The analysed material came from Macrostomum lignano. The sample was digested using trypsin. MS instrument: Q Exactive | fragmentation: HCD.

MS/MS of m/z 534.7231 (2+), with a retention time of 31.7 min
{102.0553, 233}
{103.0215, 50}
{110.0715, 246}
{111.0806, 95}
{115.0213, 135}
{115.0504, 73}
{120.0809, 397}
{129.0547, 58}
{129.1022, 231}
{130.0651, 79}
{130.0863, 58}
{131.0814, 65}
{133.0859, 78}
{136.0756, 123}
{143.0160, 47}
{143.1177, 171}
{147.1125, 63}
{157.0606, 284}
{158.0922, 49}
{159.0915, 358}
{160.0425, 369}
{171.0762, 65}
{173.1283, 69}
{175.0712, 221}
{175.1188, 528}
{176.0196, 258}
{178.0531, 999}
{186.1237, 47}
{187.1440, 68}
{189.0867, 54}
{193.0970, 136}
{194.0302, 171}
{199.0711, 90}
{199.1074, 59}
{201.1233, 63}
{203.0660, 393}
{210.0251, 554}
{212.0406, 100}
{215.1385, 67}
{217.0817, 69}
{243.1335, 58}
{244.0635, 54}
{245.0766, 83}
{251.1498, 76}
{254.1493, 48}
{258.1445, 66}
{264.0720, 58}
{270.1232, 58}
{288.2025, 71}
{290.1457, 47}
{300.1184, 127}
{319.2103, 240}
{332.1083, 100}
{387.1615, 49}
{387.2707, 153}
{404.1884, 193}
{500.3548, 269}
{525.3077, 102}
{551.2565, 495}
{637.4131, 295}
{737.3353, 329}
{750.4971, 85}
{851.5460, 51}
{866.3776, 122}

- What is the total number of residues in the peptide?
  8 residues.

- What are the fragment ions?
  102.0553 imm E, 120.0809 imm F, 158.0922 y1-NH3, 159.0915 imm W, 175.0712 a2, 175.1188 y1, 203.0660 b2, 290.1457 y2, 332.1083 b3, 387.1615 y3-NH3, 404.1884 y3, 551.2565 y4, 737.3353 y5, 866.3776 y6

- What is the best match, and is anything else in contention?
  SDEWFNDR
Assignment confidence: 99%
Competing matches: -

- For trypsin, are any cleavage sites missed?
  None present.

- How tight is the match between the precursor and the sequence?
  From the calculated m/z, 534.7227, an error of +0.8 ppm follows.

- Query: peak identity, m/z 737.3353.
  The ion y5 accounts for m/z 737.3353: the last 5 residues (WFNDR), charge 1+.